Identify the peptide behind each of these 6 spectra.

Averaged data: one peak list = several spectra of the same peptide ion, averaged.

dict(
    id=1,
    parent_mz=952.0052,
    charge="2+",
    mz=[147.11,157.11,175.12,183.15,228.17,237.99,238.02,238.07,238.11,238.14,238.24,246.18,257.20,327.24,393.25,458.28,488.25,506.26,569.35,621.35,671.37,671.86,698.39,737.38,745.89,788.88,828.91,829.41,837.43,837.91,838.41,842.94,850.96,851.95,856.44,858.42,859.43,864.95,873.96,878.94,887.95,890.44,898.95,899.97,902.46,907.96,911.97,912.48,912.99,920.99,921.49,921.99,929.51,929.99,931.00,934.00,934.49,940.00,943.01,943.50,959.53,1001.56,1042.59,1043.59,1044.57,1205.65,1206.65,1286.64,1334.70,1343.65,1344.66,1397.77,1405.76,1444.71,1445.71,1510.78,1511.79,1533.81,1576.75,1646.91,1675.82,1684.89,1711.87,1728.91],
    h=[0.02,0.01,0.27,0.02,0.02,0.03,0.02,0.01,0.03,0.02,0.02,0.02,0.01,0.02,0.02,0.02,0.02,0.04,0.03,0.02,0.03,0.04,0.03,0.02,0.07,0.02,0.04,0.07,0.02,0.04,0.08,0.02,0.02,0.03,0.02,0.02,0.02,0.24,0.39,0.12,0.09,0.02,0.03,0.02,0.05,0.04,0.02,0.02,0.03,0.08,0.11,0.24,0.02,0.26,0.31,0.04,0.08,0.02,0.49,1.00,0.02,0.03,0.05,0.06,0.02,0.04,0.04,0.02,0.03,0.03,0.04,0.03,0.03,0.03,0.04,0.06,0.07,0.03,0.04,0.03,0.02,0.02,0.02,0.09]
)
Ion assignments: y1 (175.12); y4 (506.26); y8 (902.46); y10 (1205.65); y11 (1334.70); y12++ (745.89); b5 (569.35); b6 (698.39); b8 (1001.56); b12 (1397.77); b15 (1728.91); b15++ (864.95); y1-H2O (157.11); y4-H2O (488.25); y12-NH3++ (737.38); b15-NH3 (1711.87); b15-NH3++ (856.44); parent-H2O++ (943.01); parent-NH3++ (943.50); y10 isotope (1206.65)
Proposed peptide: AVIEREFRPGIETTER
Confidence: 0.90
Chemical formula: C82H135N25O27
Share of listed intensity explained: 44%
Taxon: Escherichia coli

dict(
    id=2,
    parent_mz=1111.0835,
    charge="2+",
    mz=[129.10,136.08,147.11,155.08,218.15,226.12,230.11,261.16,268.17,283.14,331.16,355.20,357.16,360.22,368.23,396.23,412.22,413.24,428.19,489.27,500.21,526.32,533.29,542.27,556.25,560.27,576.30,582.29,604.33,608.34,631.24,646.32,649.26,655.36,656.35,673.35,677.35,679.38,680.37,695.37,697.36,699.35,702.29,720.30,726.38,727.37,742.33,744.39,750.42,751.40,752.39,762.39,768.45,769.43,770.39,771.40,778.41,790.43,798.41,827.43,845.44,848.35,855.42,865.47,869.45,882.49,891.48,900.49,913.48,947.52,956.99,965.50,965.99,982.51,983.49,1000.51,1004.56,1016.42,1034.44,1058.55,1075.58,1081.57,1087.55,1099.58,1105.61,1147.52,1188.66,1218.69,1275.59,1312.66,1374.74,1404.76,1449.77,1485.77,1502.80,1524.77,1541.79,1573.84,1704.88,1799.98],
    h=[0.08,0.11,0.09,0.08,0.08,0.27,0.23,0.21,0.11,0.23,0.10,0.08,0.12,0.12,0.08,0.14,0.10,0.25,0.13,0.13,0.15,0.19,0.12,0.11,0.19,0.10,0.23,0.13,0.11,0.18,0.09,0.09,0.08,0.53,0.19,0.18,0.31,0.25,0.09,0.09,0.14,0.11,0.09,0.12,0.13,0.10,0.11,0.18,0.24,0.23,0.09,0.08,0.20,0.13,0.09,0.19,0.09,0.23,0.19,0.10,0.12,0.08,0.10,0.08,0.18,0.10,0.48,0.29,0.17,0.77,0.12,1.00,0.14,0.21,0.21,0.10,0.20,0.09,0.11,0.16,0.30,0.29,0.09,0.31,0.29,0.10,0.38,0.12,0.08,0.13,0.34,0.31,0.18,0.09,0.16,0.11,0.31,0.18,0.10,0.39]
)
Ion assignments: y1 (147.11); y2 (261.16); y3 (360.22); y4 (489.27); y5 (576.30); y6 (677.35); y7 (790.43); y8 (891.48); y9 (1004.56); y10 (1105.61); y11 (1218.69); y13 (1404.76); y1-H2O (129.10); y14-H2O++ (750.42); Imm-Y (136.08)
Proposed peptide: AYSVPAN(deam)IGELTLTLTSEVNK
Confidence: 0.98
Chemical formula: C98H161N23O35
Share of listed intensity explained: 18%
Taxon: Escherichia coli

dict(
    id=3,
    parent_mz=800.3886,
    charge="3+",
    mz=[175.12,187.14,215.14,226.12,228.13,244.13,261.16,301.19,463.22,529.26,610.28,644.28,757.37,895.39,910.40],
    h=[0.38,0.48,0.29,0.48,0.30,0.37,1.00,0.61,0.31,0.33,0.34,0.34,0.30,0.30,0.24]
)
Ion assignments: y2 (261.16); y4 (463.22); y5 (610.28); y7 (910.40); b5 (529.26); b6 (644.28); b7 (757.37); y2-NH3 (244.13)
Proposed peptide: DGN(deam)KLDLYGKVDGLHYFSDNK
Confidence: 0.90
Chemical formula: C107H159N27O36
Share of listed intensity explained: 53%
Taxon: Escherichia coli

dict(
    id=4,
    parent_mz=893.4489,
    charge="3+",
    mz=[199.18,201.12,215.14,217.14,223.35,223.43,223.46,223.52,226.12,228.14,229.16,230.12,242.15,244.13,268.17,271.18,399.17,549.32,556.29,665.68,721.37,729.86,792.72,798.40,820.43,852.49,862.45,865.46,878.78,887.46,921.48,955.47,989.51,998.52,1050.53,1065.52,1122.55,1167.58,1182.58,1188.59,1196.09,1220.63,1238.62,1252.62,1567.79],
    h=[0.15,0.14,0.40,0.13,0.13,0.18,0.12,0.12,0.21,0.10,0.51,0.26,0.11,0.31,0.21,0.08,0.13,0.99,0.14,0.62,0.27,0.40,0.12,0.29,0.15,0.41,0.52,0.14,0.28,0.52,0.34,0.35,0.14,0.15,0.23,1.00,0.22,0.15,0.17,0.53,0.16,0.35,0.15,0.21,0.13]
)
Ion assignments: y4 (549.32); y6 (721.37); y7 (820.43); y8 (921.48); y9 (1050.53); y11 (1220.63); y14 (1567.79); y15++ (862.45); y20+++ (798.40); b8 (955.47); b9++ (556.29); b12++ (729.86); b19++ (1065.52); b20++ (1122.55); b21++ (1196.09); b22++ (1252.62); y2-NH3 (271.18); y17-NH3++ (989.51); y20-NH3++ (1188.59); b3-H2O (268.17); parent-H2O+++ (887.46); internal-TV (201.12); internal-TI (215.14); internal-PWD (399.17)
Proposed peptide: ATIPWDRDRFAEGLETVGDNFLR
Confidence: 0.99
Chemical formula: C119H180N34O37
Share of listed intensity explained: 64%
Taxon: Escherichia coli

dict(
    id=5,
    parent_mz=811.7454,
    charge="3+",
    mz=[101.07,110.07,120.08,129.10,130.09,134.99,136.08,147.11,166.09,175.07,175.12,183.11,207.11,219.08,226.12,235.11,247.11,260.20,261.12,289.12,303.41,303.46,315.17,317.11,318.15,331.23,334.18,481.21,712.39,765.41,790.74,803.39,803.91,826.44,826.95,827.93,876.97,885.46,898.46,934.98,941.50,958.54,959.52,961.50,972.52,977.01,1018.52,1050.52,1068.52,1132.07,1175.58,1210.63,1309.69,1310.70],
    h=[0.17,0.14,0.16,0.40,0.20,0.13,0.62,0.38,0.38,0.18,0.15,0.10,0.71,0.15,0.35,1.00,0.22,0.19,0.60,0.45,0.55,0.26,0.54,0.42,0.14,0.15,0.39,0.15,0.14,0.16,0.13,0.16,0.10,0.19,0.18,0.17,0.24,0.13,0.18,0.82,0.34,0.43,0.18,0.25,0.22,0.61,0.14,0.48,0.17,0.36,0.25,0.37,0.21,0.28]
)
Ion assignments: y1 (147.11); y2 (260.20); y3 (331.23); y7 (765.41); y11 (1210.63); y12 (1309.69); y16++ (876.97); y17++ (941.50); y18++ (977.01); y19++ (1050.52); b2 (235.11); b3 (334.18); b4 (481.21); y1-H2O (129.10); y1-NH3 (130.09); y19-CH4SO++ (1018.52); a2 (207.11); internal-M(ox)A (219.08); internal-VM(ox) (247.11); internal-VM(ox)A (318.15); Imm-Q (101.07); Imm-F (120.08); Imm-Y (136.08); y12 isotope (1310.70)
Proposed peptide: AYVM(ox)AETTQLVTDTKAFTDAIK
Confidence: 0.99
Chemical formula: C107H173N25O37S
Share of listed intensity explained: 49%
Taxon: Escherichia coli

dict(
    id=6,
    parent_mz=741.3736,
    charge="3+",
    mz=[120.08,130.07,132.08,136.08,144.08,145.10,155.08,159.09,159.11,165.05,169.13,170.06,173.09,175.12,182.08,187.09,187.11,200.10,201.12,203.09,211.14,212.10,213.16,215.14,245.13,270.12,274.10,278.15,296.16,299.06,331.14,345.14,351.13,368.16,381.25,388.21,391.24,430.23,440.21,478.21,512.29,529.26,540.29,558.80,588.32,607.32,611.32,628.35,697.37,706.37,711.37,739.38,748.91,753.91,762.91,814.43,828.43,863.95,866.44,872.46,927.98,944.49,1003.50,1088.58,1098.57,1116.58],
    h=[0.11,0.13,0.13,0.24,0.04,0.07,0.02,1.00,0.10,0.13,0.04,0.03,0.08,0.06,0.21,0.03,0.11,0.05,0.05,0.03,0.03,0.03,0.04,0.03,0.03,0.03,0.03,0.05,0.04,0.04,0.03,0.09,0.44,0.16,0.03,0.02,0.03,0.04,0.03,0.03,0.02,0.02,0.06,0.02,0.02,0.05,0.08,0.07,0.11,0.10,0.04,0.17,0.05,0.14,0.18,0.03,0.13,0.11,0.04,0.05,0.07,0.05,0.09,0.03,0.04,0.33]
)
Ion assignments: y1 (182.08); y2 (368.16); b2 (173.09); b4 (345.14); b6 (529.26); b9 (866.44); b10 (1003.50); b11 (1116.58); b11++ (558.80); b12++ (607.32); b14++ (706.37); b15++ (762.91); b16++ (828.43); b17++ (863.95); b18++ (927.98); y3-H2O (478.21); b2-H2O (155.08); b3-H2O (212.10); b5-H2O (440.21); b8-H2O (711.37); b11-H2O (1098.57); b14-H2O++ (697.37); b15-H2O++ (753.91); a2 (145.10); a11 (1088.58); internal-AQ (200.10); internal-TV (201.12); internal-MA (203.09); internal-LP (211.14); internal-TL (215.14); internal-LM (245.13); internal-TGD (274.10); internal-PPT-H2O (278.15); internal-PPT (296.16); internal-MAQ (331.14); internal-HHL (388.21); internal-PPTLM (540.29); internal-PPTLMA (611.32); Imm-Y (136.08); Imm-W (159.09)
Proposed peptide: ATGDIATVHHLPPTLMAQWY
Confidence: 0.99
Chemical formula: C102H152N26O28S
Share of listed intensity explained: 66%
Taxon: Escherichia coli

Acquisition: The sample analysed here came from Escherichia coli. The peptide ions were fragmented by HCD.